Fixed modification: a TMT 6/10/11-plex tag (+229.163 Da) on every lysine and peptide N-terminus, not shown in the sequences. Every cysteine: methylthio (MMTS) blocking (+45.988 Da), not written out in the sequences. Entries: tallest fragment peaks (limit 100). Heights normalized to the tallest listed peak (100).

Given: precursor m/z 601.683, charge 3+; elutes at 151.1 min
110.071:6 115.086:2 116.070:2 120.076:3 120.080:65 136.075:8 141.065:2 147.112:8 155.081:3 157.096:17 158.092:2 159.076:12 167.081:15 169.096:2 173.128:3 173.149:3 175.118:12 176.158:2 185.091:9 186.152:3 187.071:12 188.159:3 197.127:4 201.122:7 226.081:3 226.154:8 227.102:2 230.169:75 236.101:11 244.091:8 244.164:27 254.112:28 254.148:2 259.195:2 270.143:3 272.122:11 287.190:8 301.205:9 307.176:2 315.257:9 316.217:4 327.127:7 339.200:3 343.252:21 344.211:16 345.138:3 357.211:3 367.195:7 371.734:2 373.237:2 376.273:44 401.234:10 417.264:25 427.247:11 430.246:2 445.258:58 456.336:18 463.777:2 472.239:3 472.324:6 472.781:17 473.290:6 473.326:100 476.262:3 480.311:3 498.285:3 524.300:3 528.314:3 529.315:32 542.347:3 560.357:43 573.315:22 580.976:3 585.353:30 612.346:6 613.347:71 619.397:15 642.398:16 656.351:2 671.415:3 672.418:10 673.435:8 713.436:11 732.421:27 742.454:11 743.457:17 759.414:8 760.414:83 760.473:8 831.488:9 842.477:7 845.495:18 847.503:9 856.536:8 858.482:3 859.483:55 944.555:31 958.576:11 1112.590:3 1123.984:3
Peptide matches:
1. GGTPAFVPSSLSPK (secure)
Molecular formula: C77[13C]8H137N17[15N]2O23
Matched intensity: 68%
Backbone bonds with an ion: 12 of 13
Taxon: Rattus norvegicus
Precursor neutral mass: 1802.027 Da
Fragment ions:
imm. F	120.080
internal-GT-H2O	141.065
internal-PS-CO	157.096
internal-GT	159.076
internal-PS-H2O	167.081
internal-PA	169.096
internal-SL-CO	173.128
internal-PS	185.091
internal-VP	197.127
internal-SL	201.122
whole tag	230.169
internal-PSS-H2O	254.112
a1	259.195
internal-TPA	270.143
internal-PSS	272.122
b1	287.190
a2	316.217
b2	344.211
y5-H2O²⁺	371.734
y1	376.273
a3	417.264
b3-H2O	427.247
b3	445.258
y7-H2O²⁺	463.777
internal-PSSLS	472.239
y7²⁺	472.781
y2	473.326
b4-H2O	524.300
y3-H2O	542.347
y3	560.357
a5	585.353
b5	613.347
y4	673.435
a6	732.421
y5-H2O	742.454
b6	760.414
y5	760.473
a7	831.488
y6	847.503
b7	859.483
y7	944.555
b10-H2O	1112.590

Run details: The study covers Mus musculus and Rattus norvegicus. Digestion protease: trypsin. The instrument in this experiment was Q Exactive HF.